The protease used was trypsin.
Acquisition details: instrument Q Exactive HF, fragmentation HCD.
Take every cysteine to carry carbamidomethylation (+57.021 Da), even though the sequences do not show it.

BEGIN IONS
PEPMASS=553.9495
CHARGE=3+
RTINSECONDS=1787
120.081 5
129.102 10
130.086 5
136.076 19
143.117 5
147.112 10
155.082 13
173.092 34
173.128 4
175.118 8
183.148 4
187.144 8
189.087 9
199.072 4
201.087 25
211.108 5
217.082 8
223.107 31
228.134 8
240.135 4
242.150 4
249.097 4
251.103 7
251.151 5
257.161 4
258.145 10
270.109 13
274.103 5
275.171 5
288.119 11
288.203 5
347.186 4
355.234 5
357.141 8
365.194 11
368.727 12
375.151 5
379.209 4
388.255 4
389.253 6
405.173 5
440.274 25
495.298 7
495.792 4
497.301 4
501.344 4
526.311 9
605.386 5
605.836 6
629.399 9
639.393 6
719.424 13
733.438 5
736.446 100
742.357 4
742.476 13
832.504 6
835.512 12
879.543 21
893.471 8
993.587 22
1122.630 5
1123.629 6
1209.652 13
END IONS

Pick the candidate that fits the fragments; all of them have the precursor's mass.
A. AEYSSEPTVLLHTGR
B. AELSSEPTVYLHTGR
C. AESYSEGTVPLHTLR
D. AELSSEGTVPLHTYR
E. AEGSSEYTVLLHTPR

Candidate C, AESYSEGTVPLHTLR. Matched fragment ions of the b and y series: 6 for A, 2 for B, 14 for C, 2 for D and 5 for E.

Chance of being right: 0.99
Explained peaks:
736.45,y6
173.09,a2
223.11,int SY-28
201.09,b2
993.59,y9
136.08,imm. Y
270.11,b3-18
719.42,y6-17
1209.65,y11
835.51,y7
368.73,y6^2+
288.12,b3
258.15,int GTV
526.31,y4
189.09,int ES-28
217.08,int ES
175.12,y1
251.10,int SY
639.39,y5
1123.63,y10 iso1
389.25,y3
251.15,int LH
274.10,int SEG
375.15,int SEGT
288.20,y2
1122.63,y10
199.07,int ES-18
240.14,int GTV-18
497.30,y9^2+